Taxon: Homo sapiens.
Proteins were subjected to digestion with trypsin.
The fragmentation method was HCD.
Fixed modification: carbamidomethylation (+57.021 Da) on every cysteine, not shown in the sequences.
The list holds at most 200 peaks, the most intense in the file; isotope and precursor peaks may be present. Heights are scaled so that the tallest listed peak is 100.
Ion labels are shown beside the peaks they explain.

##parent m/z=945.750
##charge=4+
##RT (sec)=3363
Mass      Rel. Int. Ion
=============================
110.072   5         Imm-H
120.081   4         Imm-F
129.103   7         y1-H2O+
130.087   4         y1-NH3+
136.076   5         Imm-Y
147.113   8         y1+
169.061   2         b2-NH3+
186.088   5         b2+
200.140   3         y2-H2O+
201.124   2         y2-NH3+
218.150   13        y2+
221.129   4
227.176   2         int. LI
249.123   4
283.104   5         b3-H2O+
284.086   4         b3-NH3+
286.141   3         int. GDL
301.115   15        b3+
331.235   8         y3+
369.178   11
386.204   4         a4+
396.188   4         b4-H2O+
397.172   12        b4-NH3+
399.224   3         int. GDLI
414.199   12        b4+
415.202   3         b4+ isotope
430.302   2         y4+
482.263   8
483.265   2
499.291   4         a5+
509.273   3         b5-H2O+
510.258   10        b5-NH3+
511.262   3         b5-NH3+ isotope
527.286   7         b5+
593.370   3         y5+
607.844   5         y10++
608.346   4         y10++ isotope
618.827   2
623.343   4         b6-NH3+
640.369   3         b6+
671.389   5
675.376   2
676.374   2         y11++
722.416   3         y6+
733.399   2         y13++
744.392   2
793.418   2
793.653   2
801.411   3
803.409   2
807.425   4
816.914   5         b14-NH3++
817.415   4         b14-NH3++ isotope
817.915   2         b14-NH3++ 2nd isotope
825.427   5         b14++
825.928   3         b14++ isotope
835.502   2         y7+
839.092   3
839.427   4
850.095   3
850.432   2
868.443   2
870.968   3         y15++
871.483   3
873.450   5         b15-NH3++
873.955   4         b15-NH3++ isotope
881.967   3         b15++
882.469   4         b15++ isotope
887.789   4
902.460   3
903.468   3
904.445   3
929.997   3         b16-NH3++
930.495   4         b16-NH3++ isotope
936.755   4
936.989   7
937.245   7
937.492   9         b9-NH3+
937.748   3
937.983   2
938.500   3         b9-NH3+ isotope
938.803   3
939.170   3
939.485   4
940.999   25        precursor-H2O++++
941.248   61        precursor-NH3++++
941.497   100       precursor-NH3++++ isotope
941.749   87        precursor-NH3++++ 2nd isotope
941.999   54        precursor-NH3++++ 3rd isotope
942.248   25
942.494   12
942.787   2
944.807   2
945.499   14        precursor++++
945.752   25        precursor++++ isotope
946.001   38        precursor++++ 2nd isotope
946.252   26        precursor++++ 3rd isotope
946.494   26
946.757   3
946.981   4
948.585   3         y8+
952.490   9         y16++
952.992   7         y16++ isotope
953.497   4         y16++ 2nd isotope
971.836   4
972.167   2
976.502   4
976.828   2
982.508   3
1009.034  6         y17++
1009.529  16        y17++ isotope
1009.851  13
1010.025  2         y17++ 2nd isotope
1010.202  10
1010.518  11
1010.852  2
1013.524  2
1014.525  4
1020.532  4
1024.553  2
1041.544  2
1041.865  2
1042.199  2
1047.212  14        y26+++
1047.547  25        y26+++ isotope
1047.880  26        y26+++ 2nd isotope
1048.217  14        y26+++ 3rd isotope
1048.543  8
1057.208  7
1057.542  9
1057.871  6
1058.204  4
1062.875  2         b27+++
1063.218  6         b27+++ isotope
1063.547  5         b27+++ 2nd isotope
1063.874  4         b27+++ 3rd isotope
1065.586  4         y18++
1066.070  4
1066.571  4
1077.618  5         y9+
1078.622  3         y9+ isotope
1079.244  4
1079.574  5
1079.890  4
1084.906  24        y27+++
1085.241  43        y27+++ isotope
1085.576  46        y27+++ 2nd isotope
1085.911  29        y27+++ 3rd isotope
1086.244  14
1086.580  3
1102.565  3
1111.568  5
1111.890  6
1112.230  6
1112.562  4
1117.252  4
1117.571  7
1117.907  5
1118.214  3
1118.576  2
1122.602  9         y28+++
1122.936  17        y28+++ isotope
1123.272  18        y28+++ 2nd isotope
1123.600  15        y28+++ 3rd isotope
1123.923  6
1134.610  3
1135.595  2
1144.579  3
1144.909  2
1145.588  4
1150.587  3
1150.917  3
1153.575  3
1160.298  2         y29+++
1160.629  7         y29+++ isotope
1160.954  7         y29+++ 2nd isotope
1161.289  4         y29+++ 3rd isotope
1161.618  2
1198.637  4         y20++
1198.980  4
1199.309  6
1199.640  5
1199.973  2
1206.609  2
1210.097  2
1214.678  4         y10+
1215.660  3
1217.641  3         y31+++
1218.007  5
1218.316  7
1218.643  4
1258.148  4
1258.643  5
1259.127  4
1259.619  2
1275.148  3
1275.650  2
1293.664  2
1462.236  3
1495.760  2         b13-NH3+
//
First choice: QGDLIIINSSRWEHLIYQFGGHHELIEYVIAK with an M+1 precursor [0.90]
Modified residues: none
Chemical formula: C175H264N46O48
Share of listed intensity explained: 69%
Cleavages seen: 23 of 31